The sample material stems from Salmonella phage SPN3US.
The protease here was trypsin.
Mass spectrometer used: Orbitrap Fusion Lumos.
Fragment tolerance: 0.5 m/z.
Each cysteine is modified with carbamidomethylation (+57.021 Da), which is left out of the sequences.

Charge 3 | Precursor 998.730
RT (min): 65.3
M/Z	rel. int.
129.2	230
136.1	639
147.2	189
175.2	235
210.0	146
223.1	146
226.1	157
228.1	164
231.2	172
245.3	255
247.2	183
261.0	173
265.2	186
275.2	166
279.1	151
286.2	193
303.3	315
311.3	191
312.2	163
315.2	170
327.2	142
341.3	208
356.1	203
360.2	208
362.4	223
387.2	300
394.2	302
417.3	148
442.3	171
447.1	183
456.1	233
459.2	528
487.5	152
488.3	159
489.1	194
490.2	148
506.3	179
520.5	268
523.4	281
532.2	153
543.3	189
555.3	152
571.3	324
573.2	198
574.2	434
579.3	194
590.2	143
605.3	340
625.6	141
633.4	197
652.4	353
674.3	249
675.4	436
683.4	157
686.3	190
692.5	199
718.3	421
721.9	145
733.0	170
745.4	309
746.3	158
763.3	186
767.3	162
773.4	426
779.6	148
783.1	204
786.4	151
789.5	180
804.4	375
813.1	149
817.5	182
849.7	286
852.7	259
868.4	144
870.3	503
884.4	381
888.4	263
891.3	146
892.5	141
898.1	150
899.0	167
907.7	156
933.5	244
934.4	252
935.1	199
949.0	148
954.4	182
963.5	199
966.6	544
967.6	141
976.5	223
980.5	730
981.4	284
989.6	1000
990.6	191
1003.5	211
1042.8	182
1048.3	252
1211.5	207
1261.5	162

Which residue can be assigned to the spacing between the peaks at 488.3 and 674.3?
The gap comes to 186.0. The residue that fits is tryptophan (W), residue mass 186.1.

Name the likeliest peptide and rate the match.
RDDTWVDDEEYDDEYDEETDGVQR, 99%

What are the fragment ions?
129.2: a1, 136.1: imm(Y), 175.2: y1, 286.2: y2-NH3, 303.3: y2, 387.2: b3, 442.3: y4-NH3, 459.2: y4, 488.3: b4, 574.2: y5, 674.3: b5, 675.4: y6, 745.4: a6, 773.4: b6, 804.4: y7, 888.4: b7, 933.5: y8, 1003.5: b8, 1261.5: b10

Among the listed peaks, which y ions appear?
y1, y2, y4, y5, y6, y7 and y8.

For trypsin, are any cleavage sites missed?
Missed cleavage count: 1; located after R1.

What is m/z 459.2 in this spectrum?
The annotation at m/z 459.2 is y4, which stands for the last 4 residues (GVQR), charge 1+.

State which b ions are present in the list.
b3, b4, b5, b6, b7, b8 and b10.